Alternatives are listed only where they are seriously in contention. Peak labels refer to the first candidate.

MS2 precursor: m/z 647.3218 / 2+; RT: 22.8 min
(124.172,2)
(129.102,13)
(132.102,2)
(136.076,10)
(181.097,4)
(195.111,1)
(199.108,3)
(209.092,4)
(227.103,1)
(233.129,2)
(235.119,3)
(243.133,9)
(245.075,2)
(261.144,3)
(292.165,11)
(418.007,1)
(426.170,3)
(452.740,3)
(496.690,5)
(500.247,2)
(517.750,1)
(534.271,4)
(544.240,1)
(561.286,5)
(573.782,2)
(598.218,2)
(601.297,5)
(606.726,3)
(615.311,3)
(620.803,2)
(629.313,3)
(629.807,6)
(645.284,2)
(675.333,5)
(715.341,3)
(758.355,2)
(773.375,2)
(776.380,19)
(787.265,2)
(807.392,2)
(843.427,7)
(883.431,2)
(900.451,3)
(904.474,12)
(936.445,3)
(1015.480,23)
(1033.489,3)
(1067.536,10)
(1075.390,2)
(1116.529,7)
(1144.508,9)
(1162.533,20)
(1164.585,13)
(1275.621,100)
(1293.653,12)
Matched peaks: {"y1": 132.102, "y2": 261.144, "y5": 561.286, "y6": 675.333, "y7": 776.380, "y8": 904.474, "y8++": 452.740, "y9": 1067.536, "y9++": 534.271, "y10": 1164.585, "b2": 227.103, "b9": 1033.489, "b10": 1162.533, "y2-H2O": 243.133, "b2-H2O": 209.092, "b4-H2O": 500.247, "b5-H2O": 601.297, "b6-H2O": 715.341, "b7-H2O": 843.427, "b8-H2O": 900.451, "b9-H2O": 1015.480, "a2": 199.108, "int. DE": 245.075, "int. YK": 292.165, "immonium Y": 136.076}
Peptide call: EPYKTNKGDEL [high]
Mods: none | Formula: C56H88N14O21 | Calculated mass: 1292.6248 Da | Precursor mass error: +3.2 ppm | Intensity explained: 47% | Backbone bonds with an ion: 8 of 10 | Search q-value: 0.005 | Source protein: AF4/FMR2 family member 3 (AFF3, P51826) | Location: 55-65 | Taxon: Homo sapiens | Precursor neutral mass: 1292.629 Da | Residues the ladder does not order: K7-D9

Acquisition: The sample was obtained from Homo sapiens. The sample: strain: C1R.B*35:01; material: B-lymphoblastoid cells; genotype: transfected with HLA-B*35:01; treatment: uninfected; extract: HLA class I peptides immunopurified with W6/32 antibody; fraction: pool 9. The experiment did not involve protease digestion of the sample. Instrument = Q Exactive.